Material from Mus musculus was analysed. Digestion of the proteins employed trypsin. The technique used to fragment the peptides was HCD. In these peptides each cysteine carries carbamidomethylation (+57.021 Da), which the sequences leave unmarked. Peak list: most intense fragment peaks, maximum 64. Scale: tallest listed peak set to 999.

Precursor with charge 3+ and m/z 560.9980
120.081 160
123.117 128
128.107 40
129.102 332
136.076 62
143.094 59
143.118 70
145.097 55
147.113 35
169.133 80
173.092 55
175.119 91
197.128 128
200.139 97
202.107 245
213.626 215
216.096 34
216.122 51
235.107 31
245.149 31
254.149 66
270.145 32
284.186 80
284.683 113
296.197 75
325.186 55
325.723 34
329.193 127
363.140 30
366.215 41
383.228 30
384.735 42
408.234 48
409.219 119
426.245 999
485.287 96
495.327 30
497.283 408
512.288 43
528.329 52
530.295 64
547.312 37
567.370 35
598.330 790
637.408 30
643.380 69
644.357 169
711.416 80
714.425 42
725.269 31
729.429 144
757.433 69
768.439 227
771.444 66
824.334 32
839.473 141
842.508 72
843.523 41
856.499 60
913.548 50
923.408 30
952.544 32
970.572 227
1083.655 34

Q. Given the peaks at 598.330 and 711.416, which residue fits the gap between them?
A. With a residue mass of 113.084, leucine or isoleucine (L/I) matches the gap of 113.086.

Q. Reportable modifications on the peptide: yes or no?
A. No, none.

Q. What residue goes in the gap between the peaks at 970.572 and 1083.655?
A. Difference 113.083, in line with leucine or isoleucine (L/I) (residue mass 113.084).

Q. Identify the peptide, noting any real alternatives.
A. AKPVVSFIAGITAPPGR
Match confidence: near certain

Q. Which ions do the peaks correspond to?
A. {"120.081": "imm. F", "145.097": "TA-CO internal", "169.133": "PV-CO internal", "173.092": "TA internal", "175.119": "y1", "197.128": "PV internal", "200.139": "b2", "213.626": "y4++", "235.107": "SF internal", "270.145": "TAP internal", "296.197": "PVV internal", "329.193": "y3", "383.228": "PVVS internal", "408.234": "y4-H2O", "409.219": "y4-NH3", "426.245": "y4", "495.327": "b5", "497.283": "y5", "530.295": "PVVSF internal", "598.330": "y6", "643.380": "PVVSFI internal", "711.416": "y7", "729.429": "b7", "768.439": "y8", "839.473": "y9", "842.508": "b8", "913.548": "b9", "970.572": "b10", "1083.655": "b11"}